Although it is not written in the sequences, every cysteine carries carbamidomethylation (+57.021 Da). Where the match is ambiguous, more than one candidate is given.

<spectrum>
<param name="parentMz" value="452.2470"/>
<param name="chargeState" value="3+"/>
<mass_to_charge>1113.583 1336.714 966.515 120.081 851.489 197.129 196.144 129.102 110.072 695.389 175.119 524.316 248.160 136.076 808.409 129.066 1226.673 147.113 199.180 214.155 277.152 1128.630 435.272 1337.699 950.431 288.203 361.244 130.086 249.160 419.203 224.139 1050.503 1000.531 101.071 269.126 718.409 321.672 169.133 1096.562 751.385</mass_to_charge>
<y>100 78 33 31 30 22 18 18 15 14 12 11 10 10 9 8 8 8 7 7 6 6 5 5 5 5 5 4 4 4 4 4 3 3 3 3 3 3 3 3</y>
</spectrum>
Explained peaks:
mz,ion
175.12,y1
288.20,y2
435.27,y3
695.39,y5
851.49,y6
966.52,y7
1113.58,y8
1226.67,y9
1096.56,y8-NH3
224.14,b2-H2O
321.67,b5-H2O++
1050.50,b8-NH3
101.07,a1
214.16,a2
419.20,int FDR
120.08,Imm-F
136.08,Imm-Y
Best match: QIFDRPYFLR (0.99)
PTMs: none | Elemental formula: C65H95N17O15 | Mass error: -0.1 ppm | Cleavages seen: 8 of 9 | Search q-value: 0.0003 | From protein: 26S proteasome non-ATPase regulatory subunit 5 (NEMVEDRAFT_v1g246485, A7SP09) | Species: Nematostella vectensis | Precursor neutral mass: 1353.719 Da | Residues whose order the peaks leave open: P6-Y7

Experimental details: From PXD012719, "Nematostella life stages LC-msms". The specimen is from Nematostella vectensis. Digested with trypsin. Analysis was carried out on Q Exactive. Charge deconvolution was applied to those fragments whose charge was readable.